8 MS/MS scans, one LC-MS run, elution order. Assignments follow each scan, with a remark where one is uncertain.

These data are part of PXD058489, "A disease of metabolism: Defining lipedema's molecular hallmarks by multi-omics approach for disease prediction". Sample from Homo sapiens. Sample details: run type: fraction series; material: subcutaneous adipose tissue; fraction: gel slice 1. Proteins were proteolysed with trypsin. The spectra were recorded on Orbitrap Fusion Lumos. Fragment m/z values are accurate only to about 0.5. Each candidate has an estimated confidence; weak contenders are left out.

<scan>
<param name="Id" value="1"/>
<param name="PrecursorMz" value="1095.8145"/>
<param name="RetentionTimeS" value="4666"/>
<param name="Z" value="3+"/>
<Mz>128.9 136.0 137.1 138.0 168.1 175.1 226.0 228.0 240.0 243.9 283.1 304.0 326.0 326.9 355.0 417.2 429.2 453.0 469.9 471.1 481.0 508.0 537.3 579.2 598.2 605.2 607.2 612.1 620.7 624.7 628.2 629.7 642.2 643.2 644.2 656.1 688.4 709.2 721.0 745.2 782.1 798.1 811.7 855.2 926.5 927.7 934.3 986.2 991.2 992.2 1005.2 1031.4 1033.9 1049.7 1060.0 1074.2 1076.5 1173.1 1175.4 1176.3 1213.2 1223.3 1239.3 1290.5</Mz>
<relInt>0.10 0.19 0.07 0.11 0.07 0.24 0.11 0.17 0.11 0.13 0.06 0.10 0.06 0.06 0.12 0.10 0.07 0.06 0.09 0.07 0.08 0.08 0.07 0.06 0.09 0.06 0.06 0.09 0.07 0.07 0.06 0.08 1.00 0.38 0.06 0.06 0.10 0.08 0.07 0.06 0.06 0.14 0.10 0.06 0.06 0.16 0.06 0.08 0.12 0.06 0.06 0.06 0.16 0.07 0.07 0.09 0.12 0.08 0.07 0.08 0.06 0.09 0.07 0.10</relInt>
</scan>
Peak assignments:
- y1 +R, 175.1
- y2 +E, 304.0
- y3 +L, 417.2
- y5 +PQ, 642.2
- b2 +AG, 128.9
- b3 +V, 228.0
- b7, 745.2
- b20^2, 1074.2
- a10, 1031.4
- immonium Y, 136.0
- y5+i, 643.2
Best candidate: AGVYPEKDQAENEDGAQENTFSM[+15.9949]DPQLER as its M+1 isotope 0.85
Chemical formula: C136H206N38O55S
Taxon: Homo sapiens
Neutral mass: 3284.422 Da (M+1 peak)

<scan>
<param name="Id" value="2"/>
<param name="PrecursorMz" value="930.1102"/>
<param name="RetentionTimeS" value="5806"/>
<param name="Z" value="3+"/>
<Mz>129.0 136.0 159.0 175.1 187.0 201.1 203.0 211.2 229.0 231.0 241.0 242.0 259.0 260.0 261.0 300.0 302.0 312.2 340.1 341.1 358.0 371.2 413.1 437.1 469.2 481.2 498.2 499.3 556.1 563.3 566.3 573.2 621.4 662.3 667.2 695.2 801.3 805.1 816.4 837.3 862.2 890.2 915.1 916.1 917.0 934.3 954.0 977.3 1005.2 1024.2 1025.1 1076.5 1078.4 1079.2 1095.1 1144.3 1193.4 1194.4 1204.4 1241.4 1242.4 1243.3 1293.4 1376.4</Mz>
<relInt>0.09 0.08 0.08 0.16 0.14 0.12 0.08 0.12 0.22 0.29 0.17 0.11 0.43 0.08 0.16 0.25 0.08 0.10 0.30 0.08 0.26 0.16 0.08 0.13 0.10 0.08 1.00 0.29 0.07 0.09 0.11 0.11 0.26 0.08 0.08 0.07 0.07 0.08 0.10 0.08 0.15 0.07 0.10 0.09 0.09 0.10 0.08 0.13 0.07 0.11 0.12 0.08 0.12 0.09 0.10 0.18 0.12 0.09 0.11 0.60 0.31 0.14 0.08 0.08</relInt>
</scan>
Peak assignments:
- y1 +R, 175.1
- y4 +PLI, 498.2
- y7 +TSD, 801.3
- y11, 1293.4
- b7^2, 413.1
- b10^2 +ENG, 563.3
- b6-17, 695.2
- immonium Y, 136.0
- y4+i, 499.3
Best candidate: IQGM[+15.9949]EHLENGPSVSVDYN[+0.9840]TSDPLIR 0.30 or IQGM[+15.9949]EHLEN[+0.9840]GPSVSVDYNTSDPLIR 0.25
Neutral mass: 2787.309 Da

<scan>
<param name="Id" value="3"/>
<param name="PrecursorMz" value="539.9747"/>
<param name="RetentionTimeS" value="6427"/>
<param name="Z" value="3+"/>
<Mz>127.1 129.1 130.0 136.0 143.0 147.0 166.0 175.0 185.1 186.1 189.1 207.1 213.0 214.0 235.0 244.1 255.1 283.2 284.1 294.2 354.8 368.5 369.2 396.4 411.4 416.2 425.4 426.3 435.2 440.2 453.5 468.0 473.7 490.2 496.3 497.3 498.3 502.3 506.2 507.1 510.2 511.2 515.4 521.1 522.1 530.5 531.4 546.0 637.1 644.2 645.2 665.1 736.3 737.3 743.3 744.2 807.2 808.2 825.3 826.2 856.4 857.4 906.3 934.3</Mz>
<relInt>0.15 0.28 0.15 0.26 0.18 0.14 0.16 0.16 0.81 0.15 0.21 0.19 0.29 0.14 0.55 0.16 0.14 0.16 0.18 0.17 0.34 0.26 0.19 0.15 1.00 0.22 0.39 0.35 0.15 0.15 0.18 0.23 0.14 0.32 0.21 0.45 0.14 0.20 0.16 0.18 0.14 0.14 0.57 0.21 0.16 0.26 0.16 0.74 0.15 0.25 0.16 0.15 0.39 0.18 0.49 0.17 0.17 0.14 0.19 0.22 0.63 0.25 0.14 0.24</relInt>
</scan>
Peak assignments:
- y1 +R, 175.0
- y5^2, 354.8
- b4 or b8^2, 369.2
- y8^2 or b11^2, 490.2
- immonium Y, 136.0
Best candidate: SLPAPLGTIGAWLYR as its M+3 isotope 0.30 or PSVIGGLQRGRSPHR as its M+1 isotope 0.10
Neutral mass: 1616.902 Da (M+3 peak)

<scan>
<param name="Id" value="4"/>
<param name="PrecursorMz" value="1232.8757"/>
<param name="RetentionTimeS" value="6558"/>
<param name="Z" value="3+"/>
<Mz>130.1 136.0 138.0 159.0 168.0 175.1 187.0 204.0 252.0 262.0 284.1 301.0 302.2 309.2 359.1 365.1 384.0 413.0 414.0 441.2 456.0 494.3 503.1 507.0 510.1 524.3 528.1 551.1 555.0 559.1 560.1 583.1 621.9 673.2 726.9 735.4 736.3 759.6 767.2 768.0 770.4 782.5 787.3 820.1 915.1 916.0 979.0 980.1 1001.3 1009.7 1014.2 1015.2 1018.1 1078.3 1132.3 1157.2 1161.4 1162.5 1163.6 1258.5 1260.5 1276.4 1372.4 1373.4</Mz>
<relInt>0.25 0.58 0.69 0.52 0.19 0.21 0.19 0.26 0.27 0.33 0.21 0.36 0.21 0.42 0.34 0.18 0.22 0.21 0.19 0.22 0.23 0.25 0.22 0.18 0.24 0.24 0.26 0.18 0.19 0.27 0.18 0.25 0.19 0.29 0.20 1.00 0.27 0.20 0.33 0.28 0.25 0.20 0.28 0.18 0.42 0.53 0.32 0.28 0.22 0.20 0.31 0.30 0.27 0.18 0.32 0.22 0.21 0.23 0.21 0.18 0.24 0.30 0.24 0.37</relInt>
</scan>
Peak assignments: none made
Best candidate: unassigned
Neutral mass: 3695.605 Da

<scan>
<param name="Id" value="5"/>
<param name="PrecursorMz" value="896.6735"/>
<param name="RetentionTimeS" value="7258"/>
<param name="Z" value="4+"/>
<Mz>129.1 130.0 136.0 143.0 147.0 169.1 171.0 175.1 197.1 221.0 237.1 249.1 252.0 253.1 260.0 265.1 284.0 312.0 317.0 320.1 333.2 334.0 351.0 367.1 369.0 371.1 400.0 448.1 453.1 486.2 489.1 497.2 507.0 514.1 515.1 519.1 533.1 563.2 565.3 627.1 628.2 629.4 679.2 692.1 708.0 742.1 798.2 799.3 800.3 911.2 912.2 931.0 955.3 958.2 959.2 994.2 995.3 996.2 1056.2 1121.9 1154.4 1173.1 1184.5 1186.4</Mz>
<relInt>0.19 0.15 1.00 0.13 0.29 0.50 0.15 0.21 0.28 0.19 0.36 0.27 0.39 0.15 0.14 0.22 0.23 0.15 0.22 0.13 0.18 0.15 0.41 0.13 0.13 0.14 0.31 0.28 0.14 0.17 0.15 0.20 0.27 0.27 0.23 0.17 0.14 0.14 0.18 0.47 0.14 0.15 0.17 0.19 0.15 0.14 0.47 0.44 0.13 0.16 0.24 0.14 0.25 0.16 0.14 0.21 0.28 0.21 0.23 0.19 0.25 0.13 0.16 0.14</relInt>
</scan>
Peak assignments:
- y1 +K, 147.0
- y2 +L, 260.0
- y3 +G, 317.0
- y4 +M, 448.1
- y5 +D, 563.2
- y6 +E, 692.1
- y20^2, 1154.4
- b2 +HN, 252.0
- b3 +V, 351.0
- b4 +Y, 514.1
- b5 +I, 627.1
- b6 +N[+0.9840], 742.1
- b7^2 +G, 400.0
- y10-18, 1184.5
- a4, 486.2
- immonium Y, 136.0
- b5+i, 628.2
Best candidate: HNVYIN[+0.9840]GITYTPVSSTNEKDM[+15.9949]YSFLEDMGLK 0.65 or HNVYINGITYTPVSSTNEKDM[+15.9949]YSFLEDMGLK as its M+1 isotope 0.20 or HNVYINGITYTPVSSTN[+0.9840]EKDM[+15.9949]YSFLEDMGLK 0.10
Taxon: Homo sapiens
Neutral mass: 3582.665 Da

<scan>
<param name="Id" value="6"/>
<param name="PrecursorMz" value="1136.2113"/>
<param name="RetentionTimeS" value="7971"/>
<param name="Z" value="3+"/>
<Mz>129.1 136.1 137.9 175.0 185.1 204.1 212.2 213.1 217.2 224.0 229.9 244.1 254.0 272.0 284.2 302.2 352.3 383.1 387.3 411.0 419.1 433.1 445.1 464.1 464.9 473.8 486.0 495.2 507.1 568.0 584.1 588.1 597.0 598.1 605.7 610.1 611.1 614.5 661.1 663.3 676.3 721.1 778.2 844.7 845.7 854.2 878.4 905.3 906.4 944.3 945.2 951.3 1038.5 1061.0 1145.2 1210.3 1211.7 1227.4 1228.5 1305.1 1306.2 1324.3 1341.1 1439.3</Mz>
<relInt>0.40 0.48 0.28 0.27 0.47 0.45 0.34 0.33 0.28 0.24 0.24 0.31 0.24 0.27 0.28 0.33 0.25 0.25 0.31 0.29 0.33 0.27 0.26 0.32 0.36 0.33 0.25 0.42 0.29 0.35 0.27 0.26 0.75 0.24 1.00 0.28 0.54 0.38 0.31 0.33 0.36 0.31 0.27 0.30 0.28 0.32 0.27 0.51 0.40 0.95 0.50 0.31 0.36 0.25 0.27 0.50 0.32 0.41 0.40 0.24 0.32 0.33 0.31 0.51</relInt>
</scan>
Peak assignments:
- y1 +R, 175.0
- y5, 661.1
- y8 +GLL, 944.3
- y11 +PAD, 1227.4
- b2 +DN, 229.9
- b4 +PH, 464.1
- b5 +F, 611.1
- b7 +EN, 854.2
- b16^2, 878.4
- y2-18, 272.0
- b11^2 or y11^2, 614.5
- y8+i, 945.2
- y11+i, 1228.5
Best candidate: DNPHFENGETSIVISDVLPGGPADGLLQENDR as its M+1 isotope 0.80
Neutral mass: 3405.612 Da (M+1 peak)

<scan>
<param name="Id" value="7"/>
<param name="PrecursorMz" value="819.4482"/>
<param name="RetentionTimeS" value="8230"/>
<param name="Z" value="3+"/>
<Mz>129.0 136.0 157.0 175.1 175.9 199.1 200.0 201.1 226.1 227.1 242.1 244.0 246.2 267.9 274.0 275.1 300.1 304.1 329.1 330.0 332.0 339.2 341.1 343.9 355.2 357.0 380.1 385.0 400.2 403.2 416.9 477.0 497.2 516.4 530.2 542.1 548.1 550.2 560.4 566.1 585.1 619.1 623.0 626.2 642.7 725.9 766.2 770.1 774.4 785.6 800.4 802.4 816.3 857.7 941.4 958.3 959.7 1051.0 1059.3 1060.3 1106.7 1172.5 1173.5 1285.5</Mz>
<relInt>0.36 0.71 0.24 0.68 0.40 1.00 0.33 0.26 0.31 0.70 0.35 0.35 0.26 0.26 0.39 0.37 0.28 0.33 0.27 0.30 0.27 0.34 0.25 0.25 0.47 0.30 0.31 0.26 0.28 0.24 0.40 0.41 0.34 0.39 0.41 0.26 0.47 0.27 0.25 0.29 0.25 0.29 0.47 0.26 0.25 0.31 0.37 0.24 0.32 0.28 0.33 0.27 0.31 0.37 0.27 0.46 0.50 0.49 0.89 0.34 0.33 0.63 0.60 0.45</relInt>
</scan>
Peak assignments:
- y1 +R, 175.1
- y2 +E, 304.1
- y3 +L, 416.9
- y4 +V, 516.4
- y7 +QGV, 800.4
- y9 +TG, 958.3
- y10 +T, 1059.3
- y11 +L, 1172.5
- y12 +L, 1285.5
- y19^2, 1051.0
- b2 +LL, 227.1
- b3 +Q, 355.2
- b11^2, 642.7
- y1-18, 157.0
- y9-17, 941.4
- a2, 199.1
- immonium Y, 136.0
- y10+i, 1060.3
Best candidate: LLQYSDALEHLLTTGQGVVLER as its M+1 isotope 0.90
Chemical formula: C109H179N29O35
Neutral mass: 2455.323 Da (M+1 peak)

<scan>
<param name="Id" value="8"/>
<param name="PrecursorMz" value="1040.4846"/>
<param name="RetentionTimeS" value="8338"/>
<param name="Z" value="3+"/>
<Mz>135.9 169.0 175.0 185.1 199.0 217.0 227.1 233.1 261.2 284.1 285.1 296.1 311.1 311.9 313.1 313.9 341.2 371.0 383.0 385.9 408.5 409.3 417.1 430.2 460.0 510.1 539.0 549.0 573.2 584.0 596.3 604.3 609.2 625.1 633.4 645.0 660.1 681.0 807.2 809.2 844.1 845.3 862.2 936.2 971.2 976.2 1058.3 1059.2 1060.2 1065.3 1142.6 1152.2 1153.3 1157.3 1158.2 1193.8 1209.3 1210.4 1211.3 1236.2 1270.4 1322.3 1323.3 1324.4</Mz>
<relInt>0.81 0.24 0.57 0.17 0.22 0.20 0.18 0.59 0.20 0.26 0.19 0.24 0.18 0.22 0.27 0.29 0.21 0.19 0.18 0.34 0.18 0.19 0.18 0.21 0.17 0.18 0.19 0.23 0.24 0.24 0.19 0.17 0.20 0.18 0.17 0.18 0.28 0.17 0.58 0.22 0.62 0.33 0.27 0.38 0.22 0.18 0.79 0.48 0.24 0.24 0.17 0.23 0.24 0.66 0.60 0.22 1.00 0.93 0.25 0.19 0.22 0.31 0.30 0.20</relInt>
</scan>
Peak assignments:
- y1 +R, 175.0
- y2 +H, 311.9
- y4 +NF, 573.2
- y5 +S, 660.1
- y6 +F, 807.2
- y7 +E, 936.2
- y8 +E, 1065.3
- y10 +GS, 1209.3
- y11 +I, 1322.3
- b5, 549.0
- b8 +PES, 862.2
- b10 +PV, 1058.3
- b11 +V, 1157.3
- b12 +I, 1270.4
- b4-18, 417.1
- b8-18, 844.1
- a2, 233.1
- immonium Y, 135.9
- b8-18+i, 845.3
- b10+i, 1059.2
- b11+i, 1158.2
- y10+i, 1210.4
- y11+i, 1323.3
Best candidate: YPSSNPESPVVIFYSEIGSEEFSNFHR as its M+1 isotope 0.85
Chemical formula: C142H200N34O46
Taxon: Homo sapiens
Neutral mass: 3118.432 Da (M+1 peak)